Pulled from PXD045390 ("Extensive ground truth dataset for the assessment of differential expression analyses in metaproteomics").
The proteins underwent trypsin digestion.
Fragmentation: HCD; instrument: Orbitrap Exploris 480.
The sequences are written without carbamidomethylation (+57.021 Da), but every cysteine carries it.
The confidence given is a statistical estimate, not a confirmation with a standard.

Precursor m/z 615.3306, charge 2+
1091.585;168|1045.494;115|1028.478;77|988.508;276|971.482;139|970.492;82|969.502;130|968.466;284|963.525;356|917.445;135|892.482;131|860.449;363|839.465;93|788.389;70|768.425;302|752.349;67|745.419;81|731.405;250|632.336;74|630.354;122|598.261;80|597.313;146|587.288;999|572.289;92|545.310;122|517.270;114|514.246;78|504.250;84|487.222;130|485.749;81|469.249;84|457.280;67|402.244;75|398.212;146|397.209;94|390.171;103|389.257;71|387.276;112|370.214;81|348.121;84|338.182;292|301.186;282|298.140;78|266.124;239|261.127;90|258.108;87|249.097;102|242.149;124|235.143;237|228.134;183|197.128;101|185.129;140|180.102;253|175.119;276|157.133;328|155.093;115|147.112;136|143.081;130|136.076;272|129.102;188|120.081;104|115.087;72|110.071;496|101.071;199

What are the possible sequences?
1. AAVQETIDQVR [0.99]

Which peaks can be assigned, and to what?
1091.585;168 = none|1045.494;115 = none|1028.478;77 = none|988.508;276 = y8|971.482;139 = y8-NH3|970.492;82 = y8-H2O|969.502;130 = none|968.466;284 = none|963.525;356 = none|917.445;135 = none|892.482;131 = none|860.449;363 = y7|839.465;93 = none|788.389;70 = none|768.425;302 = none|752.349;67 = none|745.419;81 = none|731.405;250 = y6|632.336;74 = none|630.354;122 = y5|598.261;80 = none|597.313;146 = none|587.288;999 = none|572.289;92 = none|545.310;122 = none|517.270;114 = y4|514.246;78 = none|504.250;84 = none|487.222;130 = none|485.749;81 = y8-H2O++|469.249;84 = none|457.280;67 = none|402.244;75 = y3|398.212;146 = none|397.209;94 = none|390.171;103 = none|389.257;71 = none|387.276;112 = none|370.214;81 = b4|348.121;84 = none|338.182;292 = none|301.186;282 = none|298.140;78 = none|266.124;239 = none|261.127;90 = none|258.108;87 = none|249.097;102 = none|242.149;124 = b3|235.143;237 = none|228.134;183 = none|197.128;101 = none|185.129;140 = none|180.102;253 = none|175.119;276 = y1|157.133;328 = none|155.093;115 = none|147.112;136 = none|143.081;130 = b2|136.076;272 = none|129.102;188 = none|120.081;104 = none|115.087;72 = a2|110.071;496 = none|101.071;199 = immonium Q